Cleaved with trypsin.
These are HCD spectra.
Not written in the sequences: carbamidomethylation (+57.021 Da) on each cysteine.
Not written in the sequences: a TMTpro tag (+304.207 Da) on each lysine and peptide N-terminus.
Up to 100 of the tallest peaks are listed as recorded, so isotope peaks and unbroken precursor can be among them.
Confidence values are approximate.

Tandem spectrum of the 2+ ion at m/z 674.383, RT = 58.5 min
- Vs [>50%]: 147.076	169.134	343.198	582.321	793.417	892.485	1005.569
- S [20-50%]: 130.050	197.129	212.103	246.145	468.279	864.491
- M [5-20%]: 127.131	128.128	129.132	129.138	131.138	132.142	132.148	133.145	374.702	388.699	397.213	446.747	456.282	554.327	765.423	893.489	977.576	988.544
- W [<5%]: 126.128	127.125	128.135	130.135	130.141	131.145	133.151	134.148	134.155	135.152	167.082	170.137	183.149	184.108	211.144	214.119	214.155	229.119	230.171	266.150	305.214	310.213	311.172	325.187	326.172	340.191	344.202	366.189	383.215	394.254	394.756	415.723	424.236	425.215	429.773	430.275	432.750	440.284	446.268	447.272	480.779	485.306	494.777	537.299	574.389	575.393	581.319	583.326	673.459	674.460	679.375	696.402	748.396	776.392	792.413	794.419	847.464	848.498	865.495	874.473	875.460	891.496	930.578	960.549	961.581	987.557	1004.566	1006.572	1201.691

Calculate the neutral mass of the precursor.
Neutral mass = 2 × (m/z − 1.00728) = 1346.751 Da.

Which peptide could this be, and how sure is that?
#1 YNPNVLPVQ (prob. 99%)

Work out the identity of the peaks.
tag reporter at 126.128; tag reporter at 127.125; tag reporter at 127.131; tag reporter at 128.128; tag reporter at 128.135; tag reporter at 129.132; tag reporter at 129.138; tag reporter at 130.135; tag reporter at 130.141; tag reporter at 131.138; tag reporter at 131.145; tag reporter at 132.142; tag reporter at 132.148; tag reporter at 133.145; tag reporter at 133.151; tag reporter at 134.148; tag reporter at 134.155; tag reporter at 135.152; y1 at 147.076; internal-PV-CO at 169.134; internal-PV-CO iso1 at 170.137; internal-LP-CO at 183.149; internal-NP-CO at 184.108; internal-PV at 197.129; internal-LP at 211.144; internal-NP at 212.103; internal-NV at 214.119; y2-NH3 at 229.119; y2 at 246.145; intact tag at 305.214; internal-VLP at 310.213; internal-PNV at 311.172; y3-H2O at 325.187; y3-NH3 at 326.172; y3 at 343.198; y3 iso1 at 344.202; internal-NPNV at 425.215; a1 at 440.284; y4 at 456.282; b1 at 468.279; a2 at 554.327; b2 at 582.321; b2 iso1 at 583.326; b3 at 679.375; a4 at 765.423; b4-NH3 at 776.392; b4 at 793.417; b4 iso1 at 794.419; a5 at 864.491; a5 iso1 at 865.495; b5-H2O at 874.473; b5-NH3 at 875.460; b5 at 892.485; b5 iso1 at 893.489; a6 at 977.576; b6-H2O at 987.557; b6-NH3 at 988.544; b6 at 1005.569; b6 iso1 at 1006.572; b8 at 1201.691

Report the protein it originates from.
Sodium/potassium-transporting ATPase subunit beta-1 (Atp1b1, P14094), residues 205 to 213.